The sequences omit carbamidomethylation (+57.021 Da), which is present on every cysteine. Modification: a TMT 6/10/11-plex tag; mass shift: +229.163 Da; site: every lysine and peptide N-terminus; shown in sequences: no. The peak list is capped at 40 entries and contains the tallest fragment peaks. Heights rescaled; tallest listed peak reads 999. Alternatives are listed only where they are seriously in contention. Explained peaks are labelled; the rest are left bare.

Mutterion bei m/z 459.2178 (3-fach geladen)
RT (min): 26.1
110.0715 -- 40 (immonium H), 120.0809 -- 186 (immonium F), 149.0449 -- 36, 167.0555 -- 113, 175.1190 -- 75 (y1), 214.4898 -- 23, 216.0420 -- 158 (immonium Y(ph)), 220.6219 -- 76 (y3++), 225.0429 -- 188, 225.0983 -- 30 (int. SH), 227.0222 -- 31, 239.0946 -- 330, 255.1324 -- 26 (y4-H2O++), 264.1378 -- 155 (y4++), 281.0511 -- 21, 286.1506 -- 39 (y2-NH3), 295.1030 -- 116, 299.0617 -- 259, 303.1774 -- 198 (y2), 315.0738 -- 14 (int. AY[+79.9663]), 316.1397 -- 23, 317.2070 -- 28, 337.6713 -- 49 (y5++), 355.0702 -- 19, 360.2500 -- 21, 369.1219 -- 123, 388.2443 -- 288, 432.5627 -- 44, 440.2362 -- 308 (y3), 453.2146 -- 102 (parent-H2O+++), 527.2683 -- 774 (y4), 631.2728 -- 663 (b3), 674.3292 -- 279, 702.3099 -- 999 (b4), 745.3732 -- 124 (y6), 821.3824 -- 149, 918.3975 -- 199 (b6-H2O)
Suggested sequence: SAY[+79.9663]AFSHQR (confident)
Modified residues: phosphorylation on Y3
Monoisotopic mass: 1374.6285 Da
Cleavages seen: 6 of 8
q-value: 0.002
Protein match: Phospholipid-transporting ATPase IC (ATP8B1, O43520)
Protein's organism: Homo sapiens
Precursor neutral mass: 1374.632 Da
Order not fixed by the main ion series: S1-Y3

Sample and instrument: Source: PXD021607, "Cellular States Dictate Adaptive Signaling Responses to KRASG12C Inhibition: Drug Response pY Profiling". organism=Homo sapiens. Recorded for this sample: material: KRAS G12C lung cancer cell lines; genotype: KRAS G12C; extract: phosphotyrosine peptide enrichment (anti-pY-1000 and IMAC). Proteins were digested with trypsin. Mass spectrometer: Q Exactive.